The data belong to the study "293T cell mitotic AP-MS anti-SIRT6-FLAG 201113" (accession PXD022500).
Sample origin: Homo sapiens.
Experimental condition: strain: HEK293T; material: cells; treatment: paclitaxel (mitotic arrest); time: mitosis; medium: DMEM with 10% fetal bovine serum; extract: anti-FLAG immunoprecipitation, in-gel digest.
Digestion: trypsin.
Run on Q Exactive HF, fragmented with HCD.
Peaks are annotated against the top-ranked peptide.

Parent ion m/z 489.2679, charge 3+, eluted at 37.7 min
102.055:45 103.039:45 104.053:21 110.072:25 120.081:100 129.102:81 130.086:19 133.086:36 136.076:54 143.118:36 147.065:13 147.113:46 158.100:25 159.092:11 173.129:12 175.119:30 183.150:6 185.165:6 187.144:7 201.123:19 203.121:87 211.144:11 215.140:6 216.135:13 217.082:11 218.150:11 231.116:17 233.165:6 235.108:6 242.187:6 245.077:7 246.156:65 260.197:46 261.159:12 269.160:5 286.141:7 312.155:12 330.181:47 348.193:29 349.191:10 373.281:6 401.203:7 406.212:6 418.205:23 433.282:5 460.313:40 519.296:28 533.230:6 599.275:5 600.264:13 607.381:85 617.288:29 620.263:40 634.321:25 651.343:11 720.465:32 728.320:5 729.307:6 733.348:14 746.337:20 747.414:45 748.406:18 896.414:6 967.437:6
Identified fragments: immonium E (102.055); immonium F (120.081); y1-H2O (129.102); y1-NH3 (130.086); y1 (147.113); y3++ (187.144); b2 (216.135); y2-H2O (242.187); y2 (260.197); b3-H2O (269.160); internal-IFS-H2O (330.181); internal-IFS (348.193); y3 (373.281); y4 (460.313); b6-H2O (599.275); b6-NH3 (600.264); y5 (607.381); b6 (617.288); b12-H2O++ (651.343); y6 (720.465); b7-H2O (728.320); b7-NH3 (729.307); b7 (746.337)
Proposed peptides:
1) SKATNDEIFSILK (confidence 0.99)
Monoisotopic mass: 1464.7824 Da
Precursor error: -0.4 ppm
Intensity explained: 45%
Precursor neutral mass: 1464.782 Da